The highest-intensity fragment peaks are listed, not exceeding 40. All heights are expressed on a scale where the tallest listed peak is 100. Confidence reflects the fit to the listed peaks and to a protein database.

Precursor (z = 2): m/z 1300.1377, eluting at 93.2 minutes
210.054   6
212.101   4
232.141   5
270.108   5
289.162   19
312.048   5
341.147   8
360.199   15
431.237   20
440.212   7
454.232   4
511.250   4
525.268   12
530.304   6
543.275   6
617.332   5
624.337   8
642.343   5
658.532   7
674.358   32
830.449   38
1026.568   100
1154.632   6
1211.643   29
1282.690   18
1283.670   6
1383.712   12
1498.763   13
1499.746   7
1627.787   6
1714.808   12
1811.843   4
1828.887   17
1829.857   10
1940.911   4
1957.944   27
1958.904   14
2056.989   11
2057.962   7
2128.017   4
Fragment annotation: 232.141: y2, 289.162: y3, 360.199: y4, 431.237: y5, 530.304: y6, 617.332: y7, 674.358: y8, 830.449: y10, 1026.568: y12, 1154.632: y13, 1211.643: y14, 1282.690: y15, 1383.712: y16, 1498.763: y17, 1627.787: y18, 1714.808: y19, 1828.887: y20, 1957.944: y21, 2056.989: y22, 2128.017: y23, 543.275: b6, 642.343: b7, 1811.843: y20-NH3, 1940.911: y21-NH3, 454.232: b5-H2O, 525.268: b6-H2O, 624.337: b7-H2O
Sequence: ALEGTAVENSEDTAGQPVGVGSVAAGGR
Confidence in the match: near certain
Chemical formula: C106H175N33O43
Error: +3.3 ppm
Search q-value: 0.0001
From protein: Histidine--tRNA ligase (hars-1, P34183)
Protein's organism: Caenorhabditis elegans

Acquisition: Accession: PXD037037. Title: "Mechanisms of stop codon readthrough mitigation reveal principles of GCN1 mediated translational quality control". Organisms in this study: Caenorhabditis elegans and Homo sapiens. Protein digestion was performed with trypsin. Tandem mass spectra were obtained on Q Exactive HF by means of HCD fragmentation.